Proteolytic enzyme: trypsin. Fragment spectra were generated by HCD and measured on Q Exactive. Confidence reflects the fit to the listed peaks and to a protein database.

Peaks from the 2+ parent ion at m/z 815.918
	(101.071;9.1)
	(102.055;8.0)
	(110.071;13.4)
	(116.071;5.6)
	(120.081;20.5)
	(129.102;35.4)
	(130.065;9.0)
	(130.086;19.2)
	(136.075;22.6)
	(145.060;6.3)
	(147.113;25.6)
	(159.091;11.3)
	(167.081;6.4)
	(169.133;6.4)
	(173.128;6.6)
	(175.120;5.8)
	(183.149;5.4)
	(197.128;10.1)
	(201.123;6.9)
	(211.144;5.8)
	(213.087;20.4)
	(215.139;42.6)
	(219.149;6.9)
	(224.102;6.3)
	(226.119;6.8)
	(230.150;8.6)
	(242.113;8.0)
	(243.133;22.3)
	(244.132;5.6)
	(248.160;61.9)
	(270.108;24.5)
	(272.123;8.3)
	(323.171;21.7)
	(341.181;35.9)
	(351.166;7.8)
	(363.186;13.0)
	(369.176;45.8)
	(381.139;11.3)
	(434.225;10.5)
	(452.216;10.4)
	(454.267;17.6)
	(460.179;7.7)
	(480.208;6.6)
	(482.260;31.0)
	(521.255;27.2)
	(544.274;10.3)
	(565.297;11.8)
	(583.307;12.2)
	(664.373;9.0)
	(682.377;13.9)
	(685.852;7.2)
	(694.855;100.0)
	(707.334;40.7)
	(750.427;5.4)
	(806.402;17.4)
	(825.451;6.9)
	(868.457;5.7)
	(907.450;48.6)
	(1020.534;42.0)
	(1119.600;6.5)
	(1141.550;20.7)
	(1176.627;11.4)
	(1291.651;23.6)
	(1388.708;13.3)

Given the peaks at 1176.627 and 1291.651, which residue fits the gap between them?
It works out to 115.024, which fits asparagine (N) with deamidation (residue mass 115.027).

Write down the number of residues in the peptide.
15 residues long.

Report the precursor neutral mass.
1629.821 Da. Working: subtract the proton mass 1.00728 from the m/z, then multiply by 2.

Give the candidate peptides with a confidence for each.
* IEPN[Deamidated]GVITVWSADTK	0.99

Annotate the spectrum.
y13++ (694.855), y2 (248.160), y8 (907.450), int PN[Deamidated]GV (369.176), a2 (215.139), y9 (1020.534), y6 (707.334), y1-H2O (129.102), int PN[Deamidated]GVI (482.260), y5 (521.255), y1 (147.113), int PN[Deamidated]G (270.108), y12 (1291.651), b2 (243.133), int PN[Deamidated] (213.087), y1-NH3 (130.086), y7 (806.402), y13 (1388.708), y3 (363.186), int PN[Deamidated]GVIT (583.307), y11 (1176.627), immonium W (159.091), y4 (434.225), y2-H2O (230.150), int N[Deamidated]GV (272.123), immonium E (102.055), int WSAD (460.179), y13-H2O++ (685.852), int TV (201.123), int TV-CO (173.128), y10 (1119.600)